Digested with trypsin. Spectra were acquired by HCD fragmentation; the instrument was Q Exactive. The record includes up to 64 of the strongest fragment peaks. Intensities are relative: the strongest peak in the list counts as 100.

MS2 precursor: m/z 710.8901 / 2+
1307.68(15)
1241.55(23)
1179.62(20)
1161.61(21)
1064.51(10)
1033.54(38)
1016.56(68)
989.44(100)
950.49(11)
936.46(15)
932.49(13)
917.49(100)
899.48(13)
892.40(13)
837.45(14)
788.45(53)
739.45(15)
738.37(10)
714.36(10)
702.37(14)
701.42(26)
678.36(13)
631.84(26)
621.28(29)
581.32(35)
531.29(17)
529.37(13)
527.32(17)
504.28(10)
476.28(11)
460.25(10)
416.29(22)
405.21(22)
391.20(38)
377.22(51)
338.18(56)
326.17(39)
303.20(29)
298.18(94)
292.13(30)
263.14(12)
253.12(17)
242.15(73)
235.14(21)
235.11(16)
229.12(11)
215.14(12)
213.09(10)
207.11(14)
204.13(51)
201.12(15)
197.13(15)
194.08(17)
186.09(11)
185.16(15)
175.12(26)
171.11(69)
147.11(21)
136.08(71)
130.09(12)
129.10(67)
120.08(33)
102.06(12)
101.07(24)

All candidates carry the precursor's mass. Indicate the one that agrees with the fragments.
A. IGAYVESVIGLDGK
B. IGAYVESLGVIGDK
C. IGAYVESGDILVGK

C: IGAYVESGDILVGK.

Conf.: confident
Fragment matches:
m/z 102.06: imm. E
m/z 129.10: y1-H2O+
m/z 130.09: y1-NH3+
m/z 136.08: imm. Y
m/z 147.11: y1+
m/z 171.11: b2+
m/z 201.12: int. VE-CO
m/z 204.13: y2+
m/z 207.11: int. AY-CO
m/z 229.12: int. VE
m/z 235.11: int. AY
m/z 235.14: int. YV-CO
m/z 242.15: b3+
m/z 263.14: int. YV
m/z 292.13: int. GAY
m/z 303.20: y3+
m/z 377.22: a4+
m/z 391.20: int. GAYV
m/z 405.21: b4+
m/z 416.29: y4+
m/z 476.28: a5+
m/z 504.28: b5+
m/z 529.37: y5+
m/z 581.32: y11-H2O++
m/z 701.42: y7+
m/z 702.37: p-NH3++
m/z 788.45: y8+
m/z 892.40: b9+
m/z 899.48: y9-H2O+
m/z 917.49: y9+
m/z 1016.56: y10+
m/z 1161.61: y11-H2O+
m/z 1179.62: y11+
m/z 1307.68: y13+